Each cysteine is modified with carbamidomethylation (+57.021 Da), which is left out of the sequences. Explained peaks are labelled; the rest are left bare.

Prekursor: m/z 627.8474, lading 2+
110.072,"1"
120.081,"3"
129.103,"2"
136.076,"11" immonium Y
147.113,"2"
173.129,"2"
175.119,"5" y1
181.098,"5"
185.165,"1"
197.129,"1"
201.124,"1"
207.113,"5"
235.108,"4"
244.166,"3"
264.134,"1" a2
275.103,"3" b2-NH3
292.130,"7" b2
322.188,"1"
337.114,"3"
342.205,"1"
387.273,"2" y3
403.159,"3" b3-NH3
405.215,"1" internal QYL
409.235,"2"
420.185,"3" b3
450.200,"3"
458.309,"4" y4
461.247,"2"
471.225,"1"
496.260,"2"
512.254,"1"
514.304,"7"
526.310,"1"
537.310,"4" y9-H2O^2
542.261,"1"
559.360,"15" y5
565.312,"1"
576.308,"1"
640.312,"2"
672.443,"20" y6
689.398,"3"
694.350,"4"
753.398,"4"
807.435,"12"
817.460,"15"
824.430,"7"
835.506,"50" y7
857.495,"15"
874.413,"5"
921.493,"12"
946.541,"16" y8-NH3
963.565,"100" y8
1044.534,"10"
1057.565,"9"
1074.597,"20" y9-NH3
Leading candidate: YQQYLTALVR
Conf.: 99%
Modifications: none
Chemical formula: C58H91N15O16
Explained intensity: 63%
Bonds covered: 7 of 9
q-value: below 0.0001
Order taken from the database: Y1-Q2, L8-V9
Probable co-eluting peptide: AYVPALQM[Oxidation]AFK [z=2] - y1 147.113, b2 235.108, y4 512.254, y5 640.312, y6 753.398, y7 824.430, y8 921.493

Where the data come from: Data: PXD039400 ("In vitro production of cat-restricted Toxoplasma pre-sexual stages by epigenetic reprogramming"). The study's record names Homo sapiens and Toxoplasma gondii RH. Sample conditions: strain: RH AP2XII-1 mAID / AP2XI-2 mAID; material: infected human foreskin fibroblast cells; genotype: AP2XII-1 and AP2XI-2 conditional double knockdown (auxin-inducible degron); treatment: indole-3-acetic acid (AP2 depletion); time: 48 h; medium: DMEM with 10% fetal bovine serum. Protease for the digest: trypsin. The peptides were measured on Q Exactive HF.